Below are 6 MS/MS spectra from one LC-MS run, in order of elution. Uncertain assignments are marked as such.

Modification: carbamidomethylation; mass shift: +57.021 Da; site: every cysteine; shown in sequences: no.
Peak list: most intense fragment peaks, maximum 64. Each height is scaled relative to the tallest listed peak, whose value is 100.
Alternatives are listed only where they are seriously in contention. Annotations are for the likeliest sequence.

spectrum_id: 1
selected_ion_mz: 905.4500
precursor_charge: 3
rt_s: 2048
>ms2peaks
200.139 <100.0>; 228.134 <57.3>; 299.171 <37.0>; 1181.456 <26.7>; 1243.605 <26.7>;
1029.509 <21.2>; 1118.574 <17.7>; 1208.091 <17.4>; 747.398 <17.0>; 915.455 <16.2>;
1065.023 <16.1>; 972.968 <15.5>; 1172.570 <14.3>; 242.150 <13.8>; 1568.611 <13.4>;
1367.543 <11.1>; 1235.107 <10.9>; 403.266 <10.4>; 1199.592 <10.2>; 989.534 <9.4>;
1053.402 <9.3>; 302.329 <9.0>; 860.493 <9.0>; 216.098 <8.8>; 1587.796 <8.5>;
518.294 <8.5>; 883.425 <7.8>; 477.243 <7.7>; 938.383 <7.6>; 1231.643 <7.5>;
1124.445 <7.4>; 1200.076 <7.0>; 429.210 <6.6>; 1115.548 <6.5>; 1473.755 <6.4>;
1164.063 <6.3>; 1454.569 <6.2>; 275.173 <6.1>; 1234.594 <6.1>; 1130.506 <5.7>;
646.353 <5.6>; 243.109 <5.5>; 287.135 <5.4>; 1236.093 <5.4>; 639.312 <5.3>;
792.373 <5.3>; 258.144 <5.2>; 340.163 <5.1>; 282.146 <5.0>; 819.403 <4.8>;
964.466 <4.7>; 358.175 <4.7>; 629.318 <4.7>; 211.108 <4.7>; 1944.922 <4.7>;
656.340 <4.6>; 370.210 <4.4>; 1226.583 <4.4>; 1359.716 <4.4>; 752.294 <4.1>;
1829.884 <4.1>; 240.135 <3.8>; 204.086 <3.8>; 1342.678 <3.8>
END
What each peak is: {"y2": 275.173, "y3": 403.266, "y4": 518.294, "y5": 646.353, "y6": 747.398, "y7": 860.493, "y8": 989.534, "y9": 1118.574, "y10": 1231.643, "y11": 1359.716, "y12": 1473.755, "y13": 1587.796, "y15": 1829.884, "y15^2": 915.455, "y16": 1944.922, "y16^2": 972.968, "y17^2": 1029.509, "y18^2": 1065.023, "y19^2": 1115.548, "y20^2": 1172.570, "y21^2": 1208.091, "y22^2": 1243.605, "b2": 228.134, "b3": 299.171, "b4": 370.210, "b7": 656.340, "y2-NH3": 258.144, "y5-NH3": 629.318, "y11-NH3": 1342.678, "y16-NH3^2": 964.466, "y20-NH3^2": 1164.063, "y21-NH3^2": 1199.592, "y22-H2O^2": 1234.594, "y22-NH3^2": 1235.107, "b2-NH3": 211.108, "b3-NH3": 282.146, "b7-NH3": 639.312, "a2": 200.139, "int NT": 216.098, "int QI": 242.150, "int NQ": 243.109, "int ANT": 287.135, "int AANT": 358.175}
Candidate: NIAANTAIDNQNNQIEELTQDKQK picked at isotope +1
Est. probability: 0.99
Elemental formula: C111H185N35O44
Share of listed intensity explained: 78%
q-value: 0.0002
Protein match: Chromosome segregation protein SMC/ coiled-coil protein (QR46_4557, A0A132NN67)

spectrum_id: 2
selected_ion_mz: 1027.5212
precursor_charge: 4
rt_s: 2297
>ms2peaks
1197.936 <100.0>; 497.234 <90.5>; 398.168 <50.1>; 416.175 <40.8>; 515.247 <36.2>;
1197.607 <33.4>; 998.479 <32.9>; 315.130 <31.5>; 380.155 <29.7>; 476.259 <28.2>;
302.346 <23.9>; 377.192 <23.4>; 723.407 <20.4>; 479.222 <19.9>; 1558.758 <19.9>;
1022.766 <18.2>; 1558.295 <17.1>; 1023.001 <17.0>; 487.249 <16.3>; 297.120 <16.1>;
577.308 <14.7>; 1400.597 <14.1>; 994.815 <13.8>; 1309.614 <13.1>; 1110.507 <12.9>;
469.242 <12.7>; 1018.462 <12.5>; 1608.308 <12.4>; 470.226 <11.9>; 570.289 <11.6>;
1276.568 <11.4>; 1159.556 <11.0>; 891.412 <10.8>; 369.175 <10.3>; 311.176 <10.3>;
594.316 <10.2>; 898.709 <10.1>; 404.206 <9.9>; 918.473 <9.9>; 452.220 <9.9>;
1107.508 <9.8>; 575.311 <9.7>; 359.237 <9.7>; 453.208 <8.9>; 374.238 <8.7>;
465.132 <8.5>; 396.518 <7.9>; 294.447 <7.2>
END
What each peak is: {"y3": 374.238, "y5": 594.316, "y13^2": 723.407, "y30^2": 1558.758, "y31^2": 1608.308, "y35^3": 1197.936, "b3": 315.130, "b4": 416.175, "b5": 515.247, "b9": 891.412, "b3-H2O": 297.120, "b4-H2O": 398.168, "b5-H2O": 497.234, "a5": 487.249, "precursor-H2O^4": 1022.766, "precursor-NH3^4": 1023.001, "int PAAH": 377.192, "int PAAHV": 476.259, "int PAAHVT": 577.308}
Candidate: EGQTVPAAHVTGSN[Deamidated]AAASTNVVRPNDDTAERLPIAGYINK picked at isotope +1
Est. probability: 0.15
Lower-ranked matches: EGQTVPAAHVTGSNAAASTN[Deamidated]VVRPNDDTAERLPIAGYINK picked at isotope +1 (0.15); EGQTVPAAHVTGSNAAASTNVVRPN[Deamidated]DDTAERLPIAGYINK picked at isotope +1 (0.15); EGQTVPAAHVTGSNAAASTNVVRPNDDTAERLPIAGYINK picked at isotope +2 (0.15)
Deamidation and a 13C precursor both add about 1 Da.

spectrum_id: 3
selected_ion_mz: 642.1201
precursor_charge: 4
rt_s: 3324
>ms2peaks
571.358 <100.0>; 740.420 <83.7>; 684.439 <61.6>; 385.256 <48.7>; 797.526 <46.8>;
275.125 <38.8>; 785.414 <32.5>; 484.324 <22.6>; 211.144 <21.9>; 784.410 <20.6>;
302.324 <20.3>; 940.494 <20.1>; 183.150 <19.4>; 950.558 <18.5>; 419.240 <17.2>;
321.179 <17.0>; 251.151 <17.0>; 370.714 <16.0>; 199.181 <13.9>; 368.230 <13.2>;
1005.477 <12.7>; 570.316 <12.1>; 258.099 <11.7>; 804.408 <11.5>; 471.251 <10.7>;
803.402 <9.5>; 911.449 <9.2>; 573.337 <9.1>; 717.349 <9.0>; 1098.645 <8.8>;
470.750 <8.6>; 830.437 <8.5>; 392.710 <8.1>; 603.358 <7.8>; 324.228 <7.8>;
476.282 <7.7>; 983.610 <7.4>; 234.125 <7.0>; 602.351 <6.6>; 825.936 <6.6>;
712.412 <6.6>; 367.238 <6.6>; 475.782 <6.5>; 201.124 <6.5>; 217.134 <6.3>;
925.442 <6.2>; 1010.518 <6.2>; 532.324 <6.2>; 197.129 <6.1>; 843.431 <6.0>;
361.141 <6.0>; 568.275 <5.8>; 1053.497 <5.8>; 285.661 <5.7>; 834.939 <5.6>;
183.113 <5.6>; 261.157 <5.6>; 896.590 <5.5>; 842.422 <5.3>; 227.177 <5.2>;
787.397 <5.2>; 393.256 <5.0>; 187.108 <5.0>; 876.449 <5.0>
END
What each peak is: {"y3": 385.256, "y4": 484.324, "y5": 571.358, "y6": 684.439, "y7": 797.526, "y8": 896.590, "y10": 1098.645, "y23^4": 573.337, "b2": 275.125, "b4": 471.251, "b5": 570.316, "b5^2": 285.661, "b6^2": 321.179, "b7": 740.420, "b7^2": 370.714, "b8^2": 419.240, "b9": 950.558, "b9^2": 475.782, "b10^2": 532.324, "b17^2": 834.939, "y3-NH3": 368.230, "b12-H2O^2": 602.351, "b17-H2O^2": 825.936, "int LS-H2O": 183.113, "int PL-CO": 183.150, "int SV": 187.108, "int PV": 197.129, "int LL-CO": 199.181, "int LS": 201.124, "int PL": 211.144, "int LL": 227.177, "int PLL": 324.228, "b9^2+i": 476.282}
Candidate: HHPVVAVPLLSASSADSVLLSVPLR picked at isotope +1
Est. probability: 0.99
Elemental formula: C116H194N32O33
Share of listed intensity explained: 69%
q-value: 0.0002

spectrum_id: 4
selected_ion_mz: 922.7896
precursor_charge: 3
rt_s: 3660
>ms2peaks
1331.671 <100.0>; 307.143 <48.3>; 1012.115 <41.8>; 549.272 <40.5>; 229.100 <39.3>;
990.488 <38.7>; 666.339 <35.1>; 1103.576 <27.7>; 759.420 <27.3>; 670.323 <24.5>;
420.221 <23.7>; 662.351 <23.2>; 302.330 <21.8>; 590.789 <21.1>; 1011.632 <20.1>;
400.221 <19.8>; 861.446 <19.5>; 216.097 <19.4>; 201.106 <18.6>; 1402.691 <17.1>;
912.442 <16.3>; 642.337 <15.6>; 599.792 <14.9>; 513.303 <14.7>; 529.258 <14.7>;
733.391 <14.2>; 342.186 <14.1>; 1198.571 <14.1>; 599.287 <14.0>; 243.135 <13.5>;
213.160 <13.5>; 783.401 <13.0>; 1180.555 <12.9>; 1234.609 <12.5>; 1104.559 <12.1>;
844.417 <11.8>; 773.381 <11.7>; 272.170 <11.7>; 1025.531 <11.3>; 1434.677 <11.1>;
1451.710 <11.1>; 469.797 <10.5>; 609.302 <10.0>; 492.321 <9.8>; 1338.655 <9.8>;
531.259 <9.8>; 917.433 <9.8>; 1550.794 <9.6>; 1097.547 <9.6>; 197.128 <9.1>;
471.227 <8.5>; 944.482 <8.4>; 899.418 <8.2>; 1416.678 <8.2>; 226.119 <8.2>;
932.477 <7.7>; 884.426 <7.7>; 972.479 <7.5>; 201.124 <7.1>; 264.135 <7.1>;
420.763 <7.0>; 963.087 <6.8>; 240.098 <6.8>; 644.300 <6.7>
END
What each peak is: {"y2": 307.143, "y3": 420.221, "y4": 549.272, "y5": 662.351, "y6": 733.391, "y7": 861.446, "y8": 990.488, "y9": 1103.576, "y10": 1234.609, "y11": 1331.671, "y11^2": 666.339, "y12": 1402.691, "b4": 400.221, "b5": 513.303, "b6": 642.337, "b7": 773.381, "b9": 917.433, "b14": 1434.677, "y4-H2O": 531.259, "y7-NH3": 844.417, "y8-H2O": 972.479, "y10-NH3^2": 609.302, "y17-H2O^2": 944.482, "b9-H2O": 899.418, "b11-H2O": 1097.547, "b12-H2O": 1198.571, "b14-H2O": 1416.678, "int PM-CO": 201.106, "int SQ": 216.097, "int PM": 229.100, "int IE": 243.135, "int PMIE": 471.227, "int PMIEQ": 599.287, "int PMIEQA": 670.323}
Candidate: IASQIEMSGPTTFAPMIEQAIEICK picked at isotope +1
Est. probability: 0.99
Elemental formula: C120H197N29O39S3
Share of listed intensity explained: 64%
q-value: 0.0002

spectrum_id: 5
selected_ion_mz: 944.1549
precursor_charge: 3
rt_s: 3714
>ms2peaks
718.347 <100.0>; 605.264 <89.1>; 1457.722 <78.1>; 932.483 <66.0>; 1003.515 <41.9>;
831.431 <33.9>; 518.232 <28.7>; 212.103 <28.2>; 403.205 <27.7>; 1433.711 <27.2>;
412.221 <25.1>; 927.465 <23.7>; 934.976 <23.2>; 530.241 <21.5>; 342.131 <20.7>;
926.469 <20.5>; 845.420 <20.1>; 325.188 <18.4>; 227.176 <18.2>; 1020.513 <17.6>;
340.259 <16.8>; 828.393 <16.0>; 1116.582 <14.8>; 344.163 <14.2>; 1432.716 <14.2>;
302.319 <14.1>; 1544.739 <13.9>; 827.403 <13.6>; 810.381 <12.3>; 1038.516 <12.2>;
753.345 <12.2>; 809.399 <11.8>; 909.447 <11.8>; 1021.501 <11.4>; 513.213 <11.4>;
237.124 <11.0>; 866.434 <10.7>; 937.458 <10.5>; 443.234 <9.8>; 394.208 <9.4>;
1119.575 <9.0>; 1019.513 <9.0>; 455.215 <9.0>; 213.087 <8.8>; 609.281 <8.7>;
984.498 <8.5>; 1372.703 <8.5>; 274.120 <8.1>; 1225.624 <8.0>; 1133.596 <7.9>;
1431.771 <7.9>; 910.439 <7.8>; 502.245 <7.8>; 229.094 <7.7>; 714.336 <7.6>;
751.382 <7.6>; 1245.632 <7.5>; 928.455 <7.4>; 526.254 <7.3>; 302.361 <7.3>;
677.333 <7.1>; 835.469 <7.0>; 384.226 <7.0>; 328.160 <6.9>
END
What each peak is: {"y3": 403.205, "y4": 518.232, "y5": 605.264, "y6": 718.347, "y7": 831.431, "y8": 932.483, "y9": 1003.515, "y11": 1245.632, "y13": 1457.722, "y14": 1544.739, "b5": 530.241, "b8": 845.420, "b5-NH3": 513.213, "b8-H2O": 827.403, "b8-NH3": 828.393, "b9-H2O": 926.469, "b9-NH3": 927.465, "a5": 502.245, "int PD": 213.087, "int IL": 227.176, "int NN": 229.094, "int NNV": 328.160, "int PDE": 342.131, "int NLSP": 412.221, "int PDEL": 455.215, "int PDELA": 526.254}
Candidate: AMNNVTTLVP[Oxidation]NLSPDELATILSDNNR picked at isotope +2
Est. probability: 0.90
Elemental formula: C118H198N34O44S
Share of listed intensity explained: 62%

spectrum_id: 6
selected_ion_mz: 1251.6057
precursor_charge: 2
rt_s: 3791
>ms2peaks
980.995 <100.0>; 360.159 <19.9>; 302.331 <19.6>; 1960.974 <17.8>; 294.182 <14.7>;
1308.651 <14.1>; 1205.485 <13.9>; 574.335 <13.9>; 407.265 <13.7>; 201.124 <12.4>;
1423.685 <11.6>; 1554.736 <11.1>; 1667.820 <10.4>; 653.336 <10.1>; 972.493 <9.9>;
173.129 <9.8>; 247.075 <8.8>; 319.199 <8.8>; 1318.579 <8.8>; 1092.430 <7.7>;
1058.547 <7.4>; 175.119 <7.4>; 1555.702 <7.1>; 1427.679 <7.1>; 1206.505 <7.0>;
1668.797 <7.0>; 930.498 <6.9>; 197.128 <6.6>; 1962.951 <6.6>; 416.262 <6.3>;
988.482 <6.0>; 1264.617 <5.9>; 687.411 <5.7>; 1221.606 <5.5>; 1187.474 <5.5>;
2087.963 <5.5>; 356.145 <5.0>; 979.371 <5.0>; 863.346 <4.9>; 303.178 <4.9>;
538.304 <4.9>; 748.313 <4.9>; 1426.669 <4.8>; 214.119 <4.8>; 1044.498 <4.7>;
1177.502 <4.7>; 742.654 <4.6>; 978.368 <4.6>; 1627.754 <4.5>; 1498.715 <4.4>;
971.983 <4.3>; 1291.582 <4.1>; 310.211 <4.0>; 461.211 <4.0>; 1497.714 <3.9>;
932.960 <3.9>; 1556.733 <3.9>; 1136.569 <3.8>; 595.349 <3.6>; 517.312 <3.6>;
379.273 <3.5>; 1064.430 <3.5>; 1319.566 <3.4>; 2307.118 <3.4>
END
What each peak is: {"y3": 319.199, "y5": 595.349, "y10": 1264.617, "y11": 1427.679, "y12": 1498.715, "y13": 1627.754, "y17": 2087.963, "b2": 201.124, "a2": 173.129}
Candidate: SIVNPSFEEAYQ[Deamidated]FYTEYITAK picked at isotope +1
Est. probability: 0.65

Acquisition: Origin (species): Giardia duodenalis assemblage B. The study tests how stable transfection with a plasmid expressing a foreign gene (E. coli glucuronidase A, GusA, with a puromycin resistance marker) changes the whole proteome of Giardia lamblia WBC6 trophozoites. Untransfected and GusA-transfected trophozoites were compared by label-free shotgun proteomics with three biological replicates each and three repeat injections. The sample: strain: WBC6; material: trophozoites; genotype: wild type (untransfected); medium: modified TYI-S-33. Enzyme: trypsin. MS/MS on Q Exactive HF, fragmentation by HCD.